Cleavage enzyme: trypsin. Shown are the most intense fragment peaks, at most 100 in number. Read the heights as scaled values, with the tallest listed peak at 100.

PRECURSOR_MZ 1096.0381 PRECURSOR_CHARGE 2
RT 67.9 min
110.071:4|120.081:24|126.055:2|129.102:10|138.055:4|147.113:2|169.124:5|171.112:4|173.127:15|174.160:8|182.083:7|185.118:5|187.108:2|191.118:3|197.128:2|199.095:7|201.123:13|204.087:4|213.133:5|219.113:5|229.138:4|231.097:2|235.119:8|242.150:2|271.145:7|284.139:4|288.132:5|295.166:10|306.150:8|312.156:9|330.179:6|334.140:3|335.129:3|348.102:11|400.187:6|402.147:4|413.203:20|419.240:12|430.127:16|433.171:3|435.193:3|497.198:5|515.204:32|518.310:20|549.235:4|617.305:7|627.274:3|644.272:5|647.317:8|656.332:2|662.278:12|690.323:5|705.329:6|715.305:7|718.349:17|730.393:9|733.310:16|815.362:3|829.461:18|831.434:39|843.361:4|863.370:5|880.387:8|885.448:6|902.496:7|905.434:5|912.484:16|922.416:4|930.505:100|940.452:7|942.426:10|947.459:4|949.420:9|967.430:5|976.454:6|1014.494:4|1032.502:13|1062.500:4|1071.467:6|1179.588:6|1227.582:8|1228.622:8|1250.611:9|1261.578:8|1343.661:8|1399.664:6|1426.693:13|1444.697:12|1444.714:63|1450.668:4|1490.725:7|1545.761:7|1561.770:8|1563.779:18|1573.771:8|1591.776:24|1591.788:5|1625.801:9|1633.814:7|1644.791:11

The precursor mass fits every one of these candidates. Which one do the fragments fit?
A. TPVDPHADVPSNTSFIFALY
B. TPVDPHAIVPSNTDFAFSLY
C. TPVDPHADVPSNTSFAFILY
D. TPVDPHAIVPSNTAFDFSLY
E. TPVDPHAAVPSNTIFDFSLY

B, sequence TPVDPHAIVPSNTDFAFSLY. The b and y ion matches total 6 for A, 13 for B, 6 for C, 11 for D and 7 for E.

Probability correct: 98%
Labelled peaks:
| m/z | ion |
|---|---|
| 110.071 | immonium H |
| 120.081 | immonium F |
| 171.112 | a2 |
| 173.127 | int(SL-CO) |
| 182.083 | y1 |
| 191.118 | int(FA-CO) |
| 197.128 | int(PV) |
| 201.123 | int(SL) |
| 219.113 | int(FA) |
| 235.119 | int(PH) |
| 295.166 | y2 |
| 312.156 | int(PVD) |
| 334.140 | int(DFA) |
| 413.203 | b4 |
| 419.240 | int(PHAI) |
| 518.310 | int(PHAIV) |
| 617.305 | int(PVDPHA) |
| 647.317 | b6 |
| 656.332 | b13-H2O++ |
| 662.278 | int(PSNTDF) |
| 718.349 | b7 |
| 831.434 | b8 |
| 905.434 | b17++ |
| 912.484 | b9-H2O |
| 930.505 | b9 |
| 940.452 | b18-NH3++ |
| 947.459 | y17++ |
| 1228.622 | b12 |
| 1261.578 | y11 |
| 1426.693 | b14-H2O |
| 1444.714 | b14 |
| 1563.779 | a15 |
| 1573.771 | b15-H2O |
| 1591.776 | b15 |
| 1644.791 | b16-H2O |